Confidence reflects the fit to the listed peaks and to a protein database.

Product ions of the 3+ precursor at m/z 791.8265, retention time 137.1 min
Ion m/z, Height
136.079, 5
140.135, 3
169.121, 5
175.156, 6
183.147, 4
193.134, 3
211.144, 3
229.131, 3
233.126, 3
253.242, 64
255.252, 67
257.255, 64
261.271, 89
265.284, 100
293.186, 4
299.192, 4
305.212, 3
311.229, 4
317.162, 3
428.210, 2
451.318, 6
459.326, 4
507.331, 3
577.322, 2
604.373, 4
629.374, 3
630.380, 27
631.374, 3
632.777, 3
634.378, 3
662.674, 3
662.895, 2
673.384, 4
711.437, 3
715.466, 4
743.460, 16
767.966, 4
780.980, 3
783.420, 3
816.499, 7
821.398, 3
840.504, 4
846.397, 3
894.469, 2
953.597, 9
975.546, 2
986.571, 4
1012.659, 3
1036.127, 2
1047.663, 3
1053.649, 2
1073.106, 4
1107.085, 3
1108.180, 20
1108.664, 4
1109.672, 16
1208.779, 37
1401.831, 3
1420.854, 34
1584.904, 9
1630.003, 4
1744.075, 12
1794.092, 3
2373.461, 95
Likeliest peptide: (+304.21)-PLDIPIPDPVK(+304.21)EK(+304.21) (very strong)
Modifications: a TMTpro tag on the N-terminus, a TMTpro tag on K11 and a TMTpro tag on K13 | Elemental formula: C92[13C]21H188N18[15N]6O29 | Precursor error: +3.2 ppm | Backbone bonds with an ion: 8 of 12
Interpreted peaks: 305.212 is cleaved tag, 451.318 is y1, 630.380 is b3, 715.466 is a4, 743.460 is b4, 840.504 is b5, 953.597 is b6, 1012.659 is y3, 1208.779 is y5, 1420.854 is y7, 1744.075 is y10, 1794.092 is b11

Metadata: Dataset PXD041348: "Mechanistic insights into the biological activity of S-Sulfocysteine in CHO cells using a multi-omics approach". Species sampled: Cricetulus griseus. Experimental condition: run type: fraction series; strain: CHO-K1 GS; material: cells; extract: tryptic peptides, high pH reversed-phase fraction; fraction: fraction 3. The digest was prepared with trypsin. What were the spectra measured on? timsTOF Pro.